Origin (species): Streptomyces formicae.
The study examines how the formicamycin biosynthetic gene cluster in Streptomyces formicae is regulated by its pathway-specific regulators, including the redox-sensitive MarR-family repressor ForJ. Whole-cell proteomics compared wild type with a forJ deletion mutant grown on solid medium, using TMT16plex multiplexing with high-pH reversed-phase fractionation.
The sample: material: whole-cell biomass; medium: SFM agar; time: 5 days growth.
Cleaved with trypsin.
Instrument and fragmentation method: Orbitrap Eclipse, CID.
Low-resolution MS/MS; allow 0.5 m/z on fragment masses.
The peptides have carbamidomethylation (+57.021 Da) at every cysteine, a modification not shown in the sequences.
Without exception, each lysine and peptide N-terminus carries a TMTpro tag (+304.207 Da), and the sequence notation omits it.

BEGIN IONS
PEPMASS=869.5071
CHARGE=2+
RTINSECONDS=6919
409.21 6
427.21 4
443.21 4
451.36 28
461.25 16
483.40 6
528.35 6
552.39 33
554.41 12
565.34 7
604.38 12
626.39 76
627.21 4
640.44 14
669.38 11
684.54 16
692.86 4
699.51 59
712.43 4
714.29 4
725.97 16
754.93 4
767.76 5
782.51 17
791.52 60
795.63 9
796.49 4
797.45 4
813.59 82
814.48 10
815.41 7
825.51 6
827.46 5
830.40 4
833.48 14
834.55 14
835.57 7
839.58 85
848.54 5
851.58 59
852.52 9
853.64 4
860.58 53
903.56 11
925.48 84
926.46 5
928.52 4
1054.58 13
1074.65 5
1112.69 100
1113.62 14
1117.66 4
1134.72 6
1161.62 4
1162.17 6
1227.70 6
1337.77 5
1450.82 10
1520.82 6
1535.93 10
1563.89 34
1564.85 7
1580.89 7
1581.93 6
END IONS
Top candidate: ALDAIDEVIALIR plus a sodium ion in place of a proton (+21.982 Da), site not determined [0.90]
Protein: DNA gyrase subunit A (gyrA, A0ABY3WC00)
Position in protein: 402-414
Species: Streptomyces formicae
Assignments: 1112.69 y10; 925.48 b6; 813.59 y7; 626.39 b3; 860.58 p-H2O^2; 1563.89 b12; 782.51 a5; 684.54 y6; 461.25 a2; 1113.62 y10 isotope; 1054.58 b7; 669.38 a4; 1535.93 a12; 814.48 y7 isotope; 1450.82 b11; 795.63 y7-H2O; 1564.85 b12 isotope; 926.46 b6 isotope; 1337.77 b10; 928.52 y8; 627.21 b3 isotope